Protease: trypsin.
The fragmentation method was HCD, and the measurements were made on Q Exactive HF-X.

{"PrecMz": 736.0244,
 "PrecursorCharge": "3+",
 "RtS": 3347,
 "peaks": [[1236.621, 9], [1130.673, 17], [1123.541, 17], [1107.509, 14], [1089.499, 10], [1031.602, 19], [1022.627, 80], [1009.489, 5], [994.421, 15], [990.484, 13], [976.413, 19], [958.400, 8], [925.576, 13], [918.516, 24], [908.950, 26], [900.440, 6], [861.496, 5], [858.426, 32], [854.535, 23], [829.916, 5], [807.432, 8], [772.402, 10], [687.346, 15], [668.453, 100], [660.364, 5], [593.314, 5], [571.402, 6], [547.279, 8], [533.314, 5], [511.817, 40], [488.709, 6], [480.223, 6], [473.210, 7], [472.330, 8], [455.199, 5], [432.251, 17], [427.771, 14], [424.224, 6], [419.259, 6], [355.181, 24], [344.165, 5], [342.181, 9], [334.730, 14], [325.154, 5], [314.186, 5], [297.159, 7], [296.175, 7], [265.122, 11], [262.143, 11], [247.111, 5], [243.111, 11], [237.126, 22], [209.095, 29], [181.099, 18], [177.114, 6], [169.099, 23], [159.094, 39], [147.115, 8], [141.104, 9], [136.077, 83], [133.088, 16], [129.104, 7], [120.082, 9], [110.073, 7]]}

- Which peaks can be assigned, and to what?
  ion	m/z
y1	147.115
y2	262.143
y4	432.251
y5	547.279
y6	660.364
y7	807.432
y9	1009.489
y10	1123.541
y11	1236.621
y12 2+	687.346
y14 2+	772.402
y15 2+	829.916
y16 2+	858.426
y17 2+	908.950
y18 2+	990.484
y1-H2O	129.104
y17-NH3 2+	900.440
b2-H2O	209.095
b4-H2O	473.210
imm H	110.073
imm F	120.082
imm Y	136.077

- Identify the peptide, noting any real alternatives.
  1. EPYTGDGLHINSDFLDGLDK, probability 0.99
Probably co-isolated: ANGVVIGGASIWLSK/2 at m/z 736.43, with b3 243.111, b4 342.181, y4 533.314, y8 861.496, y9 918.516, y10 1031.602, y11 1130.673